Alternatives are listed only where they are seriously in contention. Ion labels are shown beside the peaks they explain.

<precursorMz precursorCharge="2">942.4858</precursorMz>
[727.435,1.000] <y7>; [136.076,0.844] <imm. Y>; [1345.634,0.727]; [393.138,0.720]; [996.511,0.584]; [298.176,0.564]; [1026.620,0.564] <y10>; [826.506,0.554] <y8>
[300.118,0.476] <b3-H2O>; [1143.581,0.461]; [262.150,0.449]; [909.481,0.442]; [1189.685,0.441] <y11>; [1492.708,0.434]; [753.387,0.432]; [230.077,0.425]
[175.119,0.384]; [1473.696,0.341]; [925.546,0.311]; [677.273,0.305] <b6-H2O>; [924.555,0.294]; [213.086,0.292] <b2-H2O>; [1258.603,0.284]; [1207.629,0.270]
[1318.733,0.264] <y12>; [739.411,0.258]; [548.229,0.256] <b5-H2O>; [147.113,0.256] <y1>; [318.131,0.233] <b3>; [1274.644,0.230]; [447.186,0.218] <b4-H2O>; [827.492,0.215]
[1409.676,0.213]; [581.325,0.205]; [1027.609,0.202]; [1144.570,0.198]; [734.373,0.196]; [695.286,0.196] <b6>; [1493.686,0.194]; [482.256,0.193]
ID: [+42.0106]-TSSFTEYTVVPEIAAVK - 0.40
Measured neutral mass: 1882.957 Da

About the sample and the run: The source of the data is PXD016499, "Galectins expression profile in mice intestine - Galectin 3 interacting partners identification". This sample is of Mus musculus origin. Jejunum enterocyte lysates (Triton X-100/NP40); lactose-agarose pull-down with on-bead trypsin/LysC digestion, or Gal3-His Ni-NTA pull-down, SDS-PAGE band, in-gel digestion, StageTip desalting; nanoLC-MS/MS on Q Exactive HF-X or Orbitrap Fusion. For digestion, trypsin was used. Fragmentation used: HCD.